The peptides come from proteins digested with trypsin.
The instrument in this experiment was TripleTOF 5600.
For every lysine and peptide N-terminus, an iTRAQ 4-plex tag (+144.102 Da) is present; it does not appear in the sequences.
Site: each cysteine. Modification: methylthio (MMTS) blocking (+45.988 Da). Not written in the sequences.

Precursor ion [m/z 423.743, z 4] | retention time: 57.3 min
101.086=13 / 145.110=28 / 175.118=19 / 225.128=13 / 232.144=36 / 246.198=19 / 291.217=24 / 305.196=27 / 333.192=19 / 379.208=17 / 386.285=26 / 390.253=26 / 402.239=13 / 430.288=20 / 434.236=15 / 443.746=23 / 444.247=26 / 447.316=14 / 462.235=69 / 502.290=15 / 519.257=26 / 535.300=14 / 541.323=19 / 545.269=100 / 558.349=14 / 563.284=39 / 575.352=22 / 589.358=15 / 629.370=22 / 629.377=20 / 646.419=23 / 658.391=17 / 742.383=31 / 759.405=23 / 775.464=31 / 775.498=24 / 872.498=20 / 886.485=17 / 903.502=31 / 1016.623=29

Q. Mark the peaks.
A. 145.110 [intact tag]; 175.118 [y1]; 232.144 [b1]; 305.196 [a2]; 333.192 [b2]; 430.288 [y2-NH3]; 434.236 [a3]; 443.746 [y6-NH3++]; 444.247 [y6-NH3++ isotope]; 447.316 [y2]; 462.235 [b3]; 545.269 [b4-H2O]; 558.349 [y3-NH3]; 563.284 [b4]; 646.419 [y4]; 775.464 [y5]; 886.485 [y6-NH3]; 1016.623 [y7]

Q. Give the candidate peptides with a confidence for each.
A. STETILQEAQKR 0.99